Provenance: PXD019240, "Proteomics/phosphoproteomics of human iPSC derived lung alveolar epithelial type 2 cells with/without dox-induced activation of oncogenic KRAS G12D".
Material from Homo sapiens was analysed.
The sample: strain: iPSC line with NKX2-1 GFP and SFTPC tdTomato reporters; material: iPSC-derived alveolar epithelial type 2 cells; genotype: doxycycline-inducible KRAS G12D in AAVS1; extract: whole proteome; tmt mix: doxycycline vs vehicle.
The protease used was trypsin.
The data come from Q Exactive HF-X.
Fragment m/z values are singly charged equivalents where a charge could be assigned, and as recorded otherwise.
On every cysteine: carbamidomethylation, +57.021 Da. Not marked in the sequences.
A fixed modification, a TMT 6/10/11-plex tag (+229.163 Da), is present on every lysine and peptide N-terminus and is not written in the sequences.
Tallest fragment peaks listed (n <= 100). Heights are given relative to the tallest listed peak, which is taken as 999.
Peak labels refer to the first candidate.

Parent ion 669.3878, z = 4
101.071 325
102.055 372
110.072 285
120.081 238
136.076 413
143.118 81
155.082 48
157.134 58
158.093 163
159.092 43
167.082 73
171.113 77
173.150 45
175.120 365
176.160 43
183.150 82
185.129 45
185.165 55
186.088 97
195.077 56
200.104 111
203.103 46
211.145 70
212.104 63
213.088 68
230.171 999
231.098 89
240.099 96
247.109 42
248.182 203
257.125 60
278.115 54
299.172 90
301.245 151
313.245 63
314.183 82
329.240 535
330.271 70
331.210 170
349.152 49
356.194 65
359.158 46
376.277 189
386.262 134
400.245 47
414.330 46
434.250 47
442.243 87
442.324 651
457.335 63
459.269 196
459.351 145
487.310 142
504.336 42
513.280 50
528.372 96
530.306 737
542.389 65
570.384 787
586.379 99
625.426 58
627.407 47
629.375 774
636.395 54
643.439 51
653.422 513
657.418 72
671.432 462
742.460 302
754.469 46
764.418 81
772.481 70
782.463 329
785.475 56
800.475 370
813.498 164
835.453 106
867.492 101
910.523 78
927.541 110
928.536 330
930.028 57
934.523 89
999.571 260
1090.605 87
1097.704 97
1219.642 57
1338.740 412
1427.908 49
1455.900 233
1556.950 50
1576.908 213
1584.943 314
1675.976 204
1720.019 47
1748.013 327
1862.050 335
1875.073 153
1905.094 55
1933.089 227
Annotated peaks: y1 175.120, y3 331.210, y4 459.269, y5 530.306, y6 629.375, y7 742.460, y8 813.498, y9 927.541, y10 1090.605, y11 1219.642, y12 1576.908, y13 1675.976, y15 1875.073, b1 329.240, b2 442.324, b3 570.384, b4 671.432, b5 800.475, b6 928.536, b7 999.571, b9 1455.900, b10 1584.943, b11 1748.013, b12 1862.050, b13 1933.089, y1-NH3 158.093, y3-NH3 314.183, y4-NH3 442.243, y5-NH3 513.280, b4-H2O 653.422, b5-H2O 782.463, b6-H2O 910.523, a1 301.245, a2 414.330, a3 542.389, a4 643.439, a5 772.481, a9 1427.908, a10 1556.950, a11 1720.019, a13 1905.094, internal AV-CO 143.118, internal AL-CO 157.134, internal AV 171.113, internal AL 185.129, internal NA 186.088, internal QA 200.104, internal TE-CO 203.103, internal TE-H2O 213.088, internal TE 231.098, internal AQG 257.125, internal YN 278.115, internal QAV 299.172, internal YNA 349.152, internal VAQG 356.194, internal QTE 359.158, internal VK 457.335, internal KE 487.310, internal AVK 528.372, internal VKE 586.379, internal AVKE 657.418, internal KEYN 764.418, Imm-Q 101.071, Imm-E 102.055, Imm-Y 136.076, intact tag 230.171
Likeliest peptide: VLQTEQAVKEYNALVAQGVR
P(correct): 99%
Modified residues: only the fixed ones
Elemental formula: C113[13C]8H202N30[15N]2O35
Theoretical neutral mass: 2673.5219 Da
Share of listed intensity explained: 81%
Bonds covered: 18 of 19
Organism: Homo sapiens